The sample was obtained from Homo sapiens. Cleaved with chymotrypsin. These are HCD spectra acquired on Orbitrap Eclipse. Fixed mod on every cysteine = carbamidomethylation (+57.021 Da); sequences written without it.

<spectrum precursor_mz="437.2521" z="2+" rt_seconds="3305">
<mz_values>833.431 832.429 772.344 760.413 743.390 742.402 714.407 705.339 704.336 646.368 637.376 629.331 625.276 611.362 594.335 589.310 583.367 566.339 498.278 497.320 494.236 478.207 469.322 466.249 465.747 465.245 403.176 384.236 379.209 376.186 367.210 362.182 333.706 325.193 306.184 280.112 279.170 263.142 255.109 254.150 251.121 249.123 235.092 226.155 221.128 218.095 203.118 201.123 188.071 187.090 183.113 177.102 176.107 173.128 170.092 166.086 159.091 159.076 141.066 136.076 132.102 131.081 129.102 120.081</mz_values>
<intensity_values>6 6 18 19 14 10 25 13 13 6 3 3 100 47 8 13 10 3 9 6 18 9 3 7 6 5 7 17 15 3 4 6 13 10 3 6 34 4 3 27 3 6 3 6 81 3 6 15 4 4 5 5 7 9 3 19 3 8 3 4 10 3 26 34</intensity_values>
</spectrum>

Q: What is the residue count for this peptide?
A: 7 residues.

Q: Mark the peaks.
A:
132.102,y1 +L
263.142,y2 +M
646.368,y5 +RIN
760.413,y6 +N
384.236,b3 +LNR
497.320,b4 +I
611.362,b5 +N
306.184,b5²⁺
742.402,b6 +M
743.390,y6-NH3
367.210,b3-NH3
594.335,b5-NH3
469.322,a4
583.367,a5
714.407,a6

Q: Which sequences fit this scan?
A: LNRINML
Confidence: 0.99

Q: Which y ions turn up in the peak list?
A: y1, y2, y5 and y6.

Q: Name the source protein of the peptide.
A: Connector enhancer of kinase suppressor of ras 2 (CNKSR2, Q8WXI2), residues 661 to 667.

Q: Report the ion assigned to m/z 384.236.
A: At m/z 384.236: b3, corresponding to the first 3 residues (LNR), charge 1+.